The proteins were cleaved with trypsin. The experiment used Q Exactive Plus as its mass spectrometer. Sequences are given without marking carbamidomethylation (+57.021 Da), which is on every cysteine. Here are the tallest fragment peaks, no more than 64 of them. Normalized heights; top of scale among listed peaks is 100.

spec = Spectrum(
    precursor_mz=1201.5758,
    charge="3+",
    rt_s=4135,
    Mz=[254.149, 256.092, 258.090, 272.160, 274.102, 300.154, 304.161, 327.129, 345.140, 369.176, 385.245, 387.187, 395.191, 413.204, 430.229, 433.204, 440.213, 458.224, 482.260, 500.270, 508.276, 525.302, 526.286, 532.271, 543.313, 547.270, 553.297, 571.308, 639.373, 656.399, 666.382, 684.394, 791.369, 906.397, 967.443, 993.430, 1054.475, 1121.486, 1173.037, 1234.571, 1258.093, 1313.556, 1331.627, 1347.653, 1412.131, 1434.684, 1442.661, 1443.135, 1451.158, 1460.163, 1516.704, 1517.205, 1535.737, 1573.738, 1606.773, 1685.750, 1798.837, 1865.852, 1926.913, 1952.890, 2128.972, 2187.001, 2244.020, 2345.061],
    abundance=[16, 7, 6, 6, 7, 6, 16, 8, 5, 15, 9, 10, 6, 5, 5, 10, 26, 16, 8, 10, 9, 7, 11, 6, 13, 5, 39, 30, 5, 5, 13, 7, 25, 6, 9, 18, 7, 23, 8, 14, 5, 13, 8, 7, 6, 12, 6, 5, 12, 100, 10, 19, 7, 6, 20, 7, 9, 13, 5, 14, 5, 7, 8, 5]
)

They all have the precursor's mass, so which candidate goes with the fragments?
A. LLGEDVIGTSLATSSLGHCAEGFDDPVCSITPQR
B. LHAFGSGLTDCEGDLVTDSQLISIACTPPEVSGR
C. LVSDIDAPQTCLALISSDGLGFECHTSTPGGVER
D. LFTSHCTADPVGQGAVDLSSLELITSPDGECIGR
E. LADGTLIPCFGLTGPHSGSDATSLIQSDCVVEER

LADGTLIPCFGLTGPHSGSDATSLIQSDCVVEER, labeled E.

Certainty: 99%
Fragment annotation: 256.092 is internal DGT-H2O, 258.090 is internal PC, 272.160 is a3+, 274.102 is internal DGT, 300.154 is b3+, 304.161 is y2+, 345.140 is internal ADGT, 385.245 is internal GTLI, 387.187 is y6-H2O++, 430.229 is a5+, 433.204 is y3+, 440.213 is b5-H2O+, 458.224 is b5+, 532.271 is y4+, 543.313 is a6+, 553.297 is b6-H2O+, 571.308 is b6+, 656.399 is a7+, 666.382 is b7-H2O+, 684.394 is b7+, 791.369 is y6+, 906.397 is y7+, 993.430 is y8+, 1121.486 is y9+, 1173.037 is y22++, 1234.571 is y10+, 1258.093 is y24++, 1331.627 is y25++, 1347.653 is y11+, 1434.684 is y12+, 1451.158 is y27-H2O++, 1460.163 is y27++, 1516.704 is y28++, 1517.205 is y28++ isotope, 1535.737 is y13+, 1606.773 is y14+, 1865.852 is y17+, 1952.890 is y18+, 2187.001 is y20+, 2244.020 is y21+, 2345.061 is y22+